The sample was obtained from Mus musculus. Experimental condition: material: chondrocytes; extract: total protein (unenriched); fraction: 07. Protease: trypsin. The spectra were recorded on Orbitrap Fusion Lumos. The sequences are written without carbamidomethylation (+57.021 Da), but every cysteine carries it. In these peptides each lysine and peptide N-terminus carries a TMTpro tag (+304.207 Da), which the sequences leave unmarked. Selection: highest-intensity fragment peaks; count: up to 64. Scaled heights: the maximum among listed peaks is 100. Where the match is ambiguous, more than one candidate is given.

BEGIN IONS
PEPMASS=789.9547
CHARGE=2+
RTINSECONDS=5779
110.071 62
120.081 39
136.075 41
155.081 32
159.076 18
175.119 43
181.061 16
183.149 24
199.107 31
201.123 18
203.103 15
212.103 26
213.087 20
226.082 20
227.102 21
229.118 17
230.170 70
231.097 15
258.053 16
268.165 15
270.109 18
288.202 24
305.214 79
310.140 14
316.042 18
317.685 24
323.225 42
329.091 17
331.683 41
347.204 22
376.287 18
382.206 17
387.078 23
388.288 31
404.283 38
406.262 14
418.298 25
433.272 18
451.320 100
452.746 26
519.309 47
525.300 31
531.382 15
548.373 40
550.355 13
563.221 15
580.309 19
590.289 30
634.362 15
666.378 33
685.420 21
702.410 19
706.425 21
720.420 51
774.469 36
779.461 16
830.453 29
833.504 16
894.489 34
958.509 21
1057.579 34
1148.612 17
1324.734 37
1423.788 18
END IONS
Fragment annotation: 451.320: y1, 685.420: y3, 404.283: b1, 519.309: b2, 666.378: b3, 779.461: b4, 894.489: b5, 376.287: a1, 120.081: immonium F, 136.075: immonium Y, 305.214: intact tag
Proposed peptide: VDFIDAYK
P(correct): 0.99
Mods: only the fixed ones
Molecular formula: C62[13C]14H117N11[15N]4O20
Calculated mass: 1577.8950 Da
Precursor error: -0.1 ppm
Cleavages seen: 6 of 7
Neutral mass: 1577.895 Da